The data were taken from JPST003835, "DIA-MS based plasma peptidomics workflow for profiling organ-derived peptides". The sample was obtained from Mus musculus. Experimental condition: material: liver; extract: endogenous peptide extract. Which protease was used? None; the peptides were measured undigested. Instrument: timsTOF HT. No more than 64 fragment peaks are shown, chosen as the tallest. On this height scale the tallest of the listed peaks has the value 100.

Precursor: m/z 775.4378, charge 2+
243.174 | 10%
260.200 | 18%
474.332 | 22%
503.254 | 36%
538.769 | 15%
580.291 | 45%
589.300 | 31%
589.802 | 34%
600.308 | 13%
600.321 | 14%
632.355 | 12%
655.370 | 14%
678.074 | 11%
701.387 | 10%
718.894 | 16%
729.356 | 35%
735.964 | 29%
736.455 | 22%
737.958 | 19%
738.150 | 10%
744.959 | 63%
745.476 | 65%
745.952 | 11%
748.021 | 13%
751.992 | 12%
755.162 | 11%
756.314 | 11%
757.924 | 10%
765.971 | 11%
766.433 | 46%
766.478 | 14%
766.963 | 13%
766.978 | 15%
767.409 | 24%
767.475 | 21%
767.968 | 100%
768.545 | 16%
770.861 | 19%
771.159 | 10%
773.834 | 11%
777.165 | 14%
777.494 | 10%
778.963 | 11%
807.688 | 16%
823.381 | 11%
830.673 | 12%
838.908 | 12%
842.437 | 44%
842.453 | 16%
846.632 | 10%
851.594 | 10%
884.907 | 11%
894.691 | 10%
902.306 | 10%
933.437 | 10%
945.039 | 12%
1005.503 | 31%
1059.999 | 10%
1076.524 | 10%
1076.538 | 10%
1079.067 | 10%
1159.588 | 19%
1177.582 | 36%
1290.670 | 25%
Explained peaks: 243.174 = y_2-NH3+; 260.200 = y_2+; 474.332 = y_4+; 503.254 = b_8++; 538.769 = b_9++; 580.291 = b_10-H2O++; 589.300 = b_10++; 589.802 = b_10++ 13C; 600.308 = b_5+; 729.356 = b_6+; 766.433 = parent-H2O++; 842.437 = b_7+; 1005.503 = b_8+; 1076.538 = b_9+; 1159.588 = b_10-H2O+; 1177.582 = b_10+; 1290.670 = b_11+
Assignment: RSQIDELYATIKI - very high
Source protein: Long-chain-fatty-acid--CoA ligase 1 (Acsl1, P41216) | Residues: 687-699 | Taxon: Mus musculus | Observed mass: 1548.861 Da | Residues the ladder does not order: R1-D5, K12-I13